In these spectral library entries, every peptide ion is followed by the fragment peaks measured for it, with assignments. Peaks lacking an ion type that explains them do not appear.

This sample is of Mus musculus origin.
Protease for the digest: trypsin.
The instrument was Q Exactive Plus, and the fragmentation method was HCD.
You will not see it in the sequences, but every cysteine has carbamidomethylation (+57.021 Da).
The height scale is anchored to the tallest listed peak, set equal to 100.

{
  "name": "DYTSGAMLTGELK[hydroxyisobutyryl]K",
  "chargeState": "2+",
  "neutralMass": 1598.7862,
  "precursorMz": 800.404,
  "productMz": [129.103,130.086,136.076,147.113,216.098,251.103,279.098,288.121,328.226,361.245,362.134,380.147,401.205,474.329,577.230,660.399,761.444,874.530,1005.571,1076.611,1133.626,1220.669],
  "relInt": [18.58,6.19,20.97,12.57,8.76,100.00,30.30,7.07,8.78,32.28,14.10,9.80,8.51,15.77,7.84,19.79,36.99,23.46,22.75,6.38,14.03,12.03],
  "assignment": ["y1-H2O","y1-NH3","immonium Y","y1","SGA internal","a2","b2","TGE internal","LK[hydroxyisobutyryl] internal","y2","b3-H2O","b3","LTGE internal","y3","b6-H2O","y5","y6","y7","y8","y9","y10","y11"]
}
Estimated confidence: 0.90